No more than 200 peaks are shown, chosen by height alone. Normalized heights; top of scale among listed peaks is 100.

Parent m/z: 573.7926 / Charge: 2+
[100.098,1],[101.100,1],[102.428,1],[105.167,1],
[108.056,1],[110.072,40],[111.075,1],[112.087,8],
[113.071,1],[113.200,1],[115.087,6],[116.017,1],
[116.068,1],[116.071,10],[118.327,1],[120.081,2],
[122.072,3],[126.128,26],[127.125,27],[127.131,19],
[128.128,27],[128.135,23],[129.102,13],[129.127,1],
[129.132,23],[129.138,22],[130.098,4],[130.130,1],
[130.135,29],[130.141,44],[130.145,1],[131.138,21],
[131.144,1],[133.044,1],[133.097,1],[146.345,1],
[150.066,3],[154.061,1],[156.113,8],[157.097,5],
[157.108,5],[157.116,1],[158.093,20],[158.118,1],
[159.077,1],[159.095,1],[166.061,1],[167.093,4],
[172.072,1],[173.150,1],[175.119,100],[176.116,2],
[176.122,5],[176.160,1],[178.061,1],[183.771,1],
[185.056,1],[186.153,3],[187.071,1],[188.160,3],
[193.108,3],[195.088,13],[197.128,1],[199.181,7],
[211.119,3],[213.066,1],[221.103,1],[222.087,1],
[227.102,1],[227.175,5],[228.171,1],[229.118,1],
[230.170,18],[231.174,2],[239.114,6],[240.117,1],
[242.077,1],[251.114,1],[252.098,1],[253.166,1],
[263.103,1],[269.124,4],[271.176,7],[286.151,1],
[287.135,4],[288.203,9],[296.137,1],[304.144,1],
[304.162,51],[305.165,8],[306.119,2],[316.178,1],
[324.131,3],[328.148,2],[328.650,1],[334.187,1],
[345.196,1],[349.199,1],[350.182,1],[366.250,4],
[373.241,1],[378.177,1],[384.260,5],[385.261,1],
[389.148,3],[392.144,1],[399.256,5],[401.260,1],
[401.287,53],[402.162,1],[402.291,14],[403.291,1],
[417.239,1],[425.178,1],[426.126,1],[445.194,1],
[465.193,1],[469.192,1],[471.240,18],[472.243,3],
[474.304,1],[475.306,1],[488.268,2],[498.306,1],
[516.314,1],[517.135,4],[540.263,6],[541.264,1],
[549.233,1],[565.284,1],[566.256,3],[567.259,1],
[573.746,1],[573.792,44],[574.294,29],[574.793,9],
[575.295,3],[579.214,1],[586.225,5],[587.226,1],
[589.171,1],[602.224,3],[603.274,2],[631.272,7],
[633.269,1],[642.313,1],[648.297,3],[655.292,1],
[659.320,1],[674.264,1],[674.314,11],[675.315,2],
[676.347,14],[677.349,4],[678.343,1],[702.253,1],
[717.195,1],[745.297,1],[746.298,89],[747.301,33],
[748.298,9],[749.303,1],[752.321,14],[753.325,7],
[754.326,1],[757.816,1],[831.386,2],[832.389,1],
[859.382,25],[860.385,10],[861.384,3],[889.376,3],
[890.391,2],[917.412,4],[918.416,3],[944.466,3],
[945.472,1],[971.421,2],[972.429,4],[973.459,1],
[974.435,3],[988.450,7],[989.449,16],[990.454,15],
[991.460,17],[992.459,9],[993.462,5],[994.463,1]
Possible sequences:
#1 [TMT6plex]-SFEDLLR and a potassium ion in place of a proton (+37.956 Da), position not fixed by the fragments	very likely, 90%
Fragment ions: 112.09 [R-NH3 immonium] | 120.08 [F immonium] | 126.13 [reporter] | 127.13 [reporter] | 127.13 [reporter] | 128.13 [reporter] | 128.14 [reporter] | 129.13 [reporter] | 129.13 [reporter] | 129.14 [reporter] | 130.13 [reporter] | 130.14 [reporter] | 130.14 [reporter] | 130.15 [reporter] | 131.14 [reporter] | 131.14 [reporter] | 157.11 [y1-H2O] | 158.09 [y1-NH3] | 159.10 [y1-NH3 iso1] | 175.12 [y1] | 176.12 [y1 iso1] | 199.18 [internal-LL-CO] | 227.18 [internal-LL] | 229.12 [internal-DL] | 230.17 [cleaved tag] | 231.17 [cleaved tag iso1] | 271.18 [y2-NH3] | 288.20 [y2] | 384.26 [y3-NH3] | 385.26 [y3-NH3 iso1] | 401.29 [y3] | 402.29 [y3 iso1] | 403.29 [y3 iso2] | 498.31 [y4-H2O] | 516.31 [y4] | 565.28 [p-NH3++] | 573.79 [p++] | 574.29 [p++ iso1] | 574.79 [p++ iso2] | 575.30 [p++ iso3] | 603.27 [a3] | 631.27 [b3] | 746.30 [b4] | 747.30 [b4 iso1] | 748.30 [b4 iso2] | 749.30 [b4 iso3] | 831.39 [a5] | 832.39 [a5 iso1] | 859.38 [b5] | 860.39 [b5 iso1] | 861.38 [b5 iso2]

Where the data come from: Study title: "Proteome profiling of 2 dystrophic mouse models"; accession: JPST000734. The specimen is from Mus musculus. Protease: trypsin. Mass spectrometer: Q Exactive. Fragmentation method: HCD.